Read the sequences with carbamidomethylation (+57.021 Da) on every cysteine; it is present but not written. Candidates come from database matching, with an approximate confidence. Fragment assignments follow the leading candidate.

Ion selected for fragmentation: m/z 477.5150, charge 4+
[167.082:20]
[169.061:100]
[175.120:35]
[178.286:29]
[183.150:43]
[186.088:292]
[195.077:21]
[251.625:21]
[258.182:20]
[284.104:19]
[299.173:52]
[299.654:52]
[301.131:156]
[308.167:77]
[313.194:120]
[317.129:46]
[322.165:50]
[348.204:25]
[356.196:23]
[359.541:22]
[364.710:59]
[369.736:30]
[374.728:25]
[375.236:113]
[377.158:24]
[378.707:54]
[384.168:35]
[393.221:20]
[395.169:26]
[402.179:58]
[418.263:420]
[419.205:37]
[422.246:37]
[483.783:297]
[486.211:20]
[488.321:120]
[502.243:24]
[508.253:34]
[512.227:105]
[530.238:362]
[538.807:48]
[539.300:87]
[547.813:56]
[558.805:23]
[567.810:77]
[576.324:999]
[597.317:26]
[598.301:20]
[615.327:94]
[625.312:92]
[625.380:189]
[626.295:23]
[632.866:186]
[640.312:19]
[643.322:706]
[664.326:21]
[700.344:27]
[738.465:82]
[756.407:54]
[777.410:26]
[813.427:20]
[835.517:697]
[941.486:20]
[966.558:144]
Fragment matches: 175.12 = y(1), 375.24 = y(3), 488.32 = y(4), 625.38 = y(5), 313.19 = y(5)++, 738.47 = y(6), 369.74 = y(6)++, 835.52 = y(7), 418.26 = y(7)++, 966.56 = y(8), 483.78 = y(8)++, 547.81 = y(9)++, 576.32 = y(10)++, 632.87 = y(11)++, 422.25 = y(11)+++, 301.13 = b(2), 402.18 = b(3), 530.24 = b(4), 643.32 = b(5), 322.17 = b(5)++, 756.41 = b(6), 378.71 = b(6)++, 813.43 = b(7), 941.49 = b(8), 538.81 = y(9)-H2O++, 539.30 = y(9)-NH3++, 567.81 = y(10)-NH3++, 384.17 = b(3)-H2O, 512.23 = b(4)-H2O, 625.31 = b(5)-H2O, 626.30 = b(5)-NH3, 502.24 = a(4), 615.33 = a(5), 186.09 = GQ internal, 299.17 = LGQ internal, 317.13 = GQM internal, 348.20 = PLH internal
Assignment: YHTQLLGQMPLHISLR
Match confidence: high
Runners-up: -
Modified residues: none
Chemical formula: C86H139N25O22S
Theoretical neutral mass: 1906.0247 Da
Backbone bonds with an ion: 13 of 15
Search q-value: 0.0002
Species: Escherichia coli

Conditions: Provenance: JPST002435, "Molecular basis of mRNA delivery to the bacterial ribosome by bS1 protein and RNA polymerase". organism=Escherichia coli. Experimental condition: fraction: peptide SEC fraction 9. The proteins had been digested by trypsin. Recorded with HCD fragmentation (instrument: Orbitrap Fusion Lumos).